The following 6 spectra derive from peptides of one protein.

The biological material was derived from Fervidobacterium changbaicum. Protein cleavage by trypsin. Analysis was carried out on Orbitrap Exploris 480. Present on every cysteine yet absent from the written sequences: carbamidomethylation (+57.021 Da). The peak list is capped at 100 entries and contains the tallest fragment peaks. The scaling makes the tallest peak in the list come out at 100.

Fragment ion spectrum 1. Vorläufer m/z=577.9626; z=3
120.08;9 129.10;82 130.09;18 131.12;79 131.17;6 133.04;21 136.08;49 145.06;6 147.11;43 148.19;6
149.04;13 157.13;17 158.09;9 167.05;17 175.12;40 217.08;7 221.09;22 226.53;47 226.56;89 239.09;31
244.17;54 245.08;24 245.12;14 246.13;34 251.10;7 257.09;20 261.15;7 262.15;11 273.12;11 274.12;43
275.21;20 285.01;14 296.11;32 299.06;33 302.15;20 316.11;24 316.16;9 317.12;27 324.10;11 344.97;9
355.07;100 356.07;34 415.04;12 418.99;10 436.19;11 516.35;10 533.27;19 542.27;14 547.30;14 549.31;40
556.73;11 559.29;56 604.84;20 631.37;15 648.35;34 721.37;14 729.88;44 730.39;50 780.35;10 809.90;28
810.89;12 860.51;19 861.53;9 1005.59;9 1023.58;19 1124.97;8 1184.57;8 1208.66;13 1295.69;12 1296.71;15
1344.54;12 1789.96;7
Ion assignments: 147.11 (y1), 275.21 (y2), 516.35 (y4), 631.37 (y5), 860.51 (y7), 1023.58 (y8), 1208.66 (y10), 604.84 (y10(2+)), 1295.69 (y11), 648.35 (y11(2+)), 729.88 (y12(2+)), 809.90 (y13(2+)), 274.12 (b2), 129.10 (y1-H2O), 130.09 (y1-NH3), 721.37 (y12-NH3(2+)), 246.13 (a2), 273.12 (int. SGQ), 133.04 (Imm-C(cam)), 136.08 (Imm-Y), 1296.71 (y11 M+1)
Leading candidate: LCYSGQYTKDQLKK (99%)

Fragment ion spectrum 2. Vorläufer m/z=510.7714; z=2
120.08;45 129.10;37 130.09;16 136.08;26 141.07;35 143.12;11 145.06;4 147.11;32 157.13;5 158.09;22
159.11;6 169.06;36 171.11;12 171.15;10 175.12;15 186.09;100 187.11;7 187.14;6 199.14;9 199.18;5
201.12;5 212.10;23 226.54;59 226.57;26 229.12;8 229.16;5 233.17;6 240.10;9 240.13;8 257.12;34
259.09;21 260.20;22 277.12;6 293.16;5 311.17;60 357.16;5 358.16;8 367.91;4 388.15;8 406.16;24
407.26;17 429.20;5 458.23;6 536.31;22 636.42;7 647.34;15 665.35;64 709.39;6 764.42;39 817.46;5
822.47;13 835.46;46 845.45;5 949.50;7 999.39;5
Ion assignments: 147.11 (y1), 260.20 (y2), 407.26 (y3), 536.31 (y4), 665.35 (y5), 764.42 (y6), 835.46 (y7), 949.50 (y8), 186.09 (b2), 257.12 (b3), 129.10 (y1-H2O), 130.09 (y1-NH3), 647.34 (y5-H2O), 169.06 (b2-NH3), 240.10 (b3-NH3), 158.09 (a2), 143.12 (int. AV-CO), 171.11 (int. AV), 201.12 (int. VE-CO), 229.12 (int. VE), 259.09 (int. EE), 277.12 (int. EF), 358.16 (int. VEE), 388.15 (int. EEF-H2O), 406.16 (int. EEF), 429.20 (int. AVEE), 120.08 (Imm-F)
Leading candidate: ANAVEEFLK (99%)

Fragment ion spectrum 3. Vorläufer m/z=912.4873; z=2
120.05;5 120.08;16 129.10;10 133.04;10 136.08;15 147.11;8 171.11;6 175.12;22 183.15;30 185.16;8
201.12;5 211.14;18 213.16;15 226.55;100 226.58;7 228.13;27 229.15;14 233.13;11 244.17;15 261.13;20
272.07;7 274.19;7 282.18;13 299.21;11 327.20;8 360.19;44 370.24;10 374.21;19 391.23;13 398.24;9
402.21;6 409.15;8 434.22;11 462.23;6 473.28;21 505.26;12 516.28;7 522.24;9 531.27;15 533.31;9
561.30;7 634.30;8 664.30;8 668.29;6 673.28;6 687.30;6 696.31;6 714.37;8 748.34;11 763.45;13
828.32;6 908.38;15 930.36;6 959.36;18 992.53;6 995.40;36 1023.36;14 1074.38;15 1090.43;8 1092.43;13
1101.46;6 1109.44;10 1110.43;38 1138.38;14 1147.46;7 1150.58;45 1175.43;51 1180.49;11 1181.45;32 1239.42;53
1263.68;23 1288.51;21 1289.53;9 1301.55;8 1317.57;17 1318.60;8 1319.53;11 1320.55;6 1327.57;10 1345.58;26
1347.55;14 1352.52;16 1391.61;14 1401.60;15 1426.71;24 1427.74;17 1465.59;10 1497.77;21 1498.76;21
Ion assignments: 147.11 (y1), 763.45 (y6), 992.53 (y8), 1150.58 (y10), 1263.68 (y11), 1426.71 (y12), 1497.77 (y13), 228.13 (b3), 327.20 (b4), 398.24 (b5), 561.30 (b6), 129.10 (y1-H2O), 299.21 (a4), 370.24 (a5), 533.31 (a6), 120.08 (Imm-F), 136.08 (Imm-Y), 1498.76 (y13 M+1)
Leading candidate: GGLVAYLGTNDLREAFK (99%)

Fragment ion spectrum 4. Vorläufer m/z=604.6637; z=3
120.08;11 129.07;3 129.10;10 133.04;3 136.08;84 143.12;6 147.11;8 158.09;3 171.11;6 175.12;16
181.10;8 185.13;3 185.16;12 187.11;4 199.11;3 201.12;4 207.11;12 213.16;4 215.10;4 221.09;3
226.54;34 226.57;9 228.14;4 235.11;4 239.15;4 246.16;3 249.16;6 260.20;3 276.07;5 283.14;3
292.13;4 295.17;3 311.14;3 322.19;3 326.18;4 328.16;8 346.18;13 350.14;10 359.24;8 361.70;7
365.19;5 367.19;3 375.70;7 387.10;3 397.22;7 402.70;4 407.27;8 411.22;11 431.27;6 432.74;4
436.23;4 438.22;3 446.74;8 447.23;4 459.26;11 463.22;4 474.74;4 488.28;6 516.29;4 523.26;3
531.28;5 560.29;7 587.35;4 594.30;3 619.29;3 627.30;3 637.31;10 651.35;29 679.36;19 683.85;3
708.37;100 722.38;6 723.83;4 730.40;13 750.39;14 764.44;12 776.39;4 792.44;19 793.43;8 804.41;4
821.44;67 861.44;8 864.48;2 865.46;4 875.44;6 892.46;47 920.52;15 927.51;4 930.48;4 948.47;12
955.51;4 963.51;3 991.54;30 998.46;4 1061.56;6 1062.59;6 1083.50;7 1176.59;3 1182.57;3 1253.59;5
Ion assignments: 175.12 (y1), 246.16 (y2), 359.24 (y3), 488.28 (y4), 651.35 (y5), 708.37 (y6), 821.44 (y7), 920.52 (y8), 1062.59 (y10), 228.14 (b2), 365.19 (b3), 436.23 (b4), 523.26 (b5), 637.31 (b6), 750.39 (b7), 375.70 (b7(2+)), 411.22 (b8(2+)), 892.46 (b9), 446.74 (b9(2+)), 991.54 (b10), 158.09 (y1-NH3), 346.18 (y6-NH3(2+)), 619.29 (b6-H2O), 367.19 (b7-NH3(2+)), 804.41 (b8-NH3), 402.70 (b8-NH3(2+)), 875.44 (b9-NH3), 438.22 (b9-NH3(2+)), 143.12 (int. AV-CO), 171.11 (int. AV), 185.13 (int. LA), 185.16 (int. VI-CO), 213.16 (int. VI), 221.09 (int. GY), 463.22 (int. IGYE), 136.08 (Imm-Y)
Leading candidate: VQHASNLAAVIGYELAR (99%)
Another precursor seems to contribute: YADVLAVTDHCYFLK (3+, m/z 605.63): 147.11 (y1), 235.11 (b2), 260.20 (y2), 350.14 (b3), 407.27 (y3), 948.47 (b9), 1083.50 (y8), 1182.57 (y9), 1253.59 (y10)

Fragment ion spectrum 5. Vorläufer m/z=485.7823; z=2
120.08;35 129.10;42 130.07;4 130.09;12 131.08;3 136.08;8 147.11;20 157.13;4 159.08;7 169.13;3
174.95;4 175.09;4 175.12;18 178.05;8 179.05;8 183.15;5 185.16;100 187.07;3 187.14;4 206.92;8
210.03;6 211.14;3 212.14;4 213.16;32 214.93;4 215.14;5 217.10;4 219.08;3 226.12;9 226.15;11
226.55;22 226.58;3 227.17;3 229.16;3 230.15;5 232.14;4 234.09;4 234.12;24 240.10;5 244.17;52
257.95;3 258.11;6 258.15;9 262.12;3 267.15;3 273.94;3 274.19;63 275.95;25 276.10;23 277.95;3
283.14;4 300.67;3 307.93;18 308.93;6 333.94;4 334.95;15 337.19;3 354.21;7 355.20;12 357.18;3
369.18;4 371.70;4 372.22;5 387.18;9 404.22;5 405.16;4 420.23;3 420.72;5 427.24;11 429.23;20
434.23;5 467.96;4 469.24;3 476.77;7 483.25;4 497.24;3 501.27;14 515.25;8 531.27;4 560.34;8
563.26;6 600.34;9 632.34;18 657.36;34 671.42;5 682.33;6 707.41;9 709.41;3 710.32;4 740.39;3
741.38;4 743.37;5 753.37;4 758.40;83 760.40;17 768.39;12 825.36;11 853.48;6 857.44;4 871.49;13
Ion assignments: 147.11 (y1), 244.17 (y2), 372.22 (y3), 501.27 (y4), 600.34 (y5), 300.67 (y5(2+)), 657.36 (y6), 758.40 (y7), 871.49 (y8), 213.16 (b2), 129.10 (y1-H2O), 130.09 (y1-NH3), 226.15 (y2-H2O), 354.21 (y3-H2O), 355.20 (y3-NH3), 483.25 (y4-H2O), 741.38 (y7-NH3), 853.48 (y8-H2O), 427.24 (y8-H2O(2+)), 185.16 (a2), 476.77 (prec-H2O(2+)), 258.15 (int. TGV), 357.18 (int. VEQ)
Leading candidate: VLTGVEQPK (99%)

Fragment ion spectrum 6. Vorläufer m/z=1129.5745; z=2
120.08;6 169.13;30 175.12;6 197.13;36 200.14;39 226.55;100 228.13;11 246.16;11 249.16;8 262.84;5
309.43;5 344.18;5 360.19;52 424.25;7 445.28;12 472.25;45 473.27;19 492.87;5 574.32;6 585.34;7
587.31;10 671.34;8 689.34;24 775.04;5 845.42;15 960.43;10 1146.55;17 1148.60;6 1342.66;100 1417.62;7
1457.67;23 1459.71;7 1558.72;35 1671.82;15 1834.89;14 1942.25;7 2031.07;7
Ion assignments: 175.12 (y1), 246.16 (y2), 472.25 (y4), 585.34 (y5), 845.42 (y7), 960.43 (y8), 1146.55 (y10), 1342.66 (y12), 1457.67 (y13), 1558.72 (y14), 1671.82 (y15), 1834.89 (y16), 228.13 (b2), 587.31 (b5), 200.14 (a2), 169.13 (int. PV-CO), 197.13 (int. PV), 360.19 (int. PVY)
Leading candidate: NIPVYITDPVSVDEMIPEAR (99%)

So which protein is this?
Probable butyrate kinase (buk, A0ABX5QPS0).

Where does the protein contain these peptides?
ANAVEEFLK (50-58), VQHASNLAAVIGYELAR (101-117), NIPVYITDPVSVDEMIPEAR (122-141), LCYSGQYTKDQLKK (226-239), GGLVAYLGTNDLREAFK (245-261), VLTGVEQPK (343-351).

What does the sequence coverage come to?
Out of 358 residues, 86; that is 24%.